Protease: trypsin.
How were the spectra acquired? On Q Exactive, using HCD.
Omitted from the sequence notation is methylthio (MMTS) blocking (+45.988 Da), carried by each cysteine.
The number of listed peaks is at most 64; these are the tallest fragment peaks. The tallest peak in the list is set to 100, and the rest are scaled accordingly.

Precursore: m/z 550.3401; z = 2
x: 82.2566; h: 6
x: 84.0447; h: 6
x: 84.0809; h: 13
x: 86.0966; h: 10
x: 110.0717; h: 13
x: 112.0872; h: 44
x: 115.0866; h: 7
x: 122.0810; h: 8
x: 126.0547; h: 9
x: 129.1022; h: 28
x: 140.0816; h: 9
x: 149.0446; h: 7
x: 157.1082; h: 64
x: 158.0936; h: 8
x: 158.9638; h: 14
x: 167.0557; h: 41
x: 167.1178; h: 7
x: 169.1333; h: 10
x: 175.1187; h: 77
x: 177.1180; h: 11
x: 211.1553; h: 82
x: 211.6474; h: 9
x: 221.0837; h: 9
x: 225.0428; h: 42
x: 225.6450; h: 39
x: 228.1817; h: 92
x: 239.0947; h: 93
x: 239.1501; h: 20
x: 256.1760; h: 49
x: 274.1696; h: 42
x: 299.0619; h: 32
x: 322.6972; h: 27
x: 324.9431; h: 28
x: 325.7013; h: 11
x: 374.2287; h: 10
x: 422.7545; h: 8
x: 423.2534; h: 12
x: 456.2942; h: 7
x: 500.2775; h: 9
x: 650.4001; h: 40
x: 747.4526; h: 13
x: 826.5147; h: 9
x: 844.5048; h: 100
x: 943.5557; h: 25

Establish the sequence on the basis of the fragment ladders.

At charge 2+, a precursor m/z of 550.3401 gives a neutral mass of 1098.666 Da.

The y-ion series, read from the C-terminus, with a start of 19.018 (water plus a proton):
y1 175.1187: +156.1009 = R
y? 456.2942: +281.1755 = a gap that this step does not resolve
y? 650.4001: +194.1059 = perhaps P + P
y? 747.4526: +97.0525 = P
y? 844.5048: +97.0522 = P
y? 943.5557: +99.0509 = V
Difference between MH+ and the last y ion: 156.12 = R

That gives RVPP[194.1059][281.1755]R; these steps do not settle the rest.

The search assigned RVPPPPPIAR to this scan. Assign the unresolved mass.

The gap of 194.1059 is PP, calculated 194.106.
The gap of 281.1755 is PIA, calculated 281.174.
Peptide mass: 1098.666 Da (calculated).

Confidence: firm
Peak identities: y1 +R (175.1187) | y4 +PIA (456.2942) | y6 +PP (650.4001) | y6(2+) (325.7013) | y7 +P (747.4526) | y7(2+) (374.2287) | y8 +P (844.5048) | y8(2+) (422.7545) | y9 +V (943.5557) | b2 +RV (256.1760) | b5(2+) +PPP (274.1696) | b6(2+) +P (322.6972) | y1-H2O (157.1082) | y1-NH3 (158.0936) | b2-NH3 (239.1501) | a2 (228.1817) | Imm-L/I (86.0966) | Imm-R-NH3 (112.0872)